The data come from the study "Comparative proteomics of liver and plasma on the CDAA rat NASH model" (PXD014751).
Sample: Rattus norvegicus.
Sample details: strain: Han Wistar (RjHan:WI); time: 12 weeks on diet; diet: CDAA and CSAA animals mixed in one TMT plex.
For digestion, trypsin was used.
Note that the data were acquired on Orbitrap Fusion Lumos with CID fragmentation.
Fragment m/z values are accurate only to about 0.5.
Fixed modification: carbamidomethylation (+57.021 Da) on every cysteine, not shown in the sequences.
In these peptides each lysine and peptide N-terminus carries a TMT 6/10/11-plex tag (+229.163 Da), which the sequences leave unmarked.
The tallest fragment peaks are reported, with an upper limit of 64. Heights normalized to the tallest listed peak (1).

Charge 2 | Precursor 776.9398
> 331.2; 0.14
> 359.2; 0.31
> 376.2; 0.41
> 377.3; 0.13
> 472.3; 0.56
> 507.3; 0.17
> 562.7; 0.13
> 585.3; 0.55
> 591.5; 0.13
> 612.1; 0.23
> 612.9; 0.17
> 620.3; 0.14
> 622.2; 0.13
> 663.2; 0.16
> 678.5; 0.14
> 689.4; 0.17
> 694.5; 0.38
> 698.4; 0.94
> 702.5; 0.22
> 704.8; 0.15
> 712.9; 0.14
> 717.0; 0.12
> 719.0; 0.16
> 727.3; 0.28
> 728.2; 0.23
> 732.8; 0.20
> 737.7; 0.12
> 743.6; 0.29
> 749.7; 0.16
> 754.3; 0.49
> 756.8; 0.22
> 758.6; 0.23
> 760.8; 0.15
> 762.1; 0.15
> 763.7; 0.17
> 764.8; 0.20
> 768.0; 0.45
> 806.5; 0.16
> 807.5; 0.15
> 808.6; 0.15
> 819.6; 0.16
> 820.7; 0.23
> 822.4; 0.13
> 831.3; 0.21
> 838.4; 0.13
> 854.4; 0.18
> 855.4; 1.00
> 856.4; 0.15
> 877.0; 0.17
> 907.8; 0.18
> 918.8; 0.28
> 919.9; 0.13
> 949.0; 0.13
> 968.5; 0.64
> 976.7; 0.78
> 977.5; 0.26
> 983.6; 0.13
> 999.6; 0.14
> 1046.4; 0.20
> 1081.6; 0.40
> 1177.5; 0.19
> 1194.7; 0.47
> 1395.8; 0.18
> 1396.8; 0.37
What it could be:
1. ELILPGFTFMR - firm, 99%
Monoisotopic mass: 1551.8686 Da | Mass error: -2.3 ppm | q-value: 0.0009 | Protein: Sulfotransferase 2A6 (Sult2a6, P22789) | Location: 236-246 | Taxon: Rattus norvegicus | Neutral mass: 1551.865 Da | Order not fixed by the main ion series: P5-F7, T8-R11
Annotation: 855.4 = y7; 968.5 = y8 +L; 1081.6 = y9 +I; 1194.7 = y10 +L; 359.2 = b1 +E; 472.3 = b2 +L; 585.3 = b3 +I; 698.4 = b4 +L; 999.6 = b7 +PGF; 331.2 = a1; 768.0 = parent-H2O^2+; 856.4 = y7 isotope